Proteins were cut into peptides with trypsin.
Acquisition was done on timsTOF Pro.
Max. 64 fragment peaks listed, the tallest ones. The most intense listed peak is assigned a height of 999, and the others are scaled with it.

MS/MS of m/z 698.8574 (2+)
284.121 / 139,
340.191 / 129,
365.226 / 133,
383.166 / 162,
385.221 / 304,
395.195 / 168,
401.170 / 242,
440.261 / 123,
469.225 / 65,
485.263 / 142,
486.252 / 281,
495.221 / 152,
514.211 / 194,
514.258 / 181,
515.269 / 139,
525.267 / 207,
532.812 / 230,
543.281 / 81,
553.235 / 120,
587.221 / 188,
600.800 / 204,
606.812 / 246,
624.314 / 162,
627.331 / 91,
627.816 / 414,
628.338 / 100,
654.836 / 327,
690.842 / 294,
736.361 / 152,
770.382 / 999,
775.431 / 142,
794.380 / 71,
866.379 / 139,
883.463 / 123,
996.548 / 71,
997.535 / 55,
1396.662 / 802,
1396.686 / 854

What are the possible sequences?
AAEELLAGQEHTK (0.99)

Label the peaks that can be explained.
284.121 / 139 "unassigned",
340.191 / 129 "unassigned",
365.226 / 133 "unassigned",
383.166 / 162 "unassigned",
385.221 / 304 "y3",
395.195 / 168 "unassigned",
401.170 / 242 "b4",
440.261 / 123 "unassigned",
469.225 / 65 "unassigned",
485.263 / 142 "EELL internal",
486.252 / 281 "unassigned",
495.221 / 152 "unassigned",
514.211 / 194 "unassigned",
514.258 / 181 "b5",
515.269 / 139 "unassigned",
525.267 / 207 "unassigned",
532.812 / 230 "unassigned",
543.281 / 81 "unassigned",
553.235 / 120 "unassigned",
587.221 / 188 "unassigned",
600.800 / 204 "unassigned",
606.812 / 246 "unassigned",
624.314 / 162 "y5-18",
627.331 / 91 "b6",
627.816 / 414 "y11(2+)",
628.338 / 100 "unassigned",
654.836 / 327 "y12-17(2+)",
690.842 / 294 "unassigned",
736.361 / 152 "unassigned",
770.382 / 999 "y7",
775.431 / 142 "unassigned",
794.380 / 71 "unassigned",
866.379 / 139 "unassigned",
883.463 / 123 "b9",
996.548 / 71 "y9",
997.535 / 55 "unassigned",
1396.662 / 802 "unassigned",
1396.686 / 854 "unassigned"

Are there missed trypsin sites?
None present.

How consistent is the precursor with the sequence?
Calculated m/z: 698.8570; error: +0.6 ppm.

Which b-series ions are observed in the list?
b4, b5, b6 and b9.